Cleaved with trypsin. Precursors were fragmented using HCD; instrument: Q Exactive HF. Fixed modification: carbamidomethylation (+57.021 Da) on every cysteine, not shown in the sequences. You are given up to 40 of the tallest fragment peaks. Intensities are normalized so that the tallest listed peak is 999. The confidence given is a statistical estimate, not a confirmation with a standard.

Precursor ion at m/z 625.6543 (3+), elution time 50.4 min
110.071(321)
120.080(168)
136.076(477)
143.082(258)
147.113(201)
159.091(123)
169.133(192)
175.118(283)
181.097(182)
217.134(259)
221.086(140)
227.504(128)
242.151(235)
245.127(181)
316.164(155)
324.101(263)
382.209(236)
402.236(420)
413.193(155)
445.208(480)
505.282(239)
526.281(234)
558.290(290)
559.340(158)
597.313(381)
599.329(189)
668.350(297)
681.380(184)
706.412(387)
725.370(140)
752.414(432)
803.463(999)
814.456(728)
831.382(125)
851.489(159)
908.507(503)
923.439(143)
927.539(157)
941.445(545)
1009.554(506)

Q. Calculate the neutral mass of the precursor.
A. First m/z − 1.00728, then × 3: 1873.941 Da.

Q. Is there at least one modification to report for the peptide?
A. None to report.

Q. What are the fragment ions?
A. 110.071 [H immonium] | 120.080 [F immonium] | 147.113 [y1] | 242.151 [int GLA] | 316.164 [int PFA] | 402.236 [y7^2] | 413.193 [b4] | 445.208 [int PFAE] | 526.281 [b5] | 558.290 [int PFAEI] | 559.340 [y5] | 597.313 [b6] | 668.350 [b7] | 706.412 [y6] | 725.370 [b8] | 803.463 [y7] | 923.439 [b10-H2O] | 941.445 [b10]

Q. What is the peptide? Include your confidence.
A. AFHGLAAGTDMPFAEIVK - confident

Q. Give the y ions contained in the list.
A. y1, y5, y6 and y7.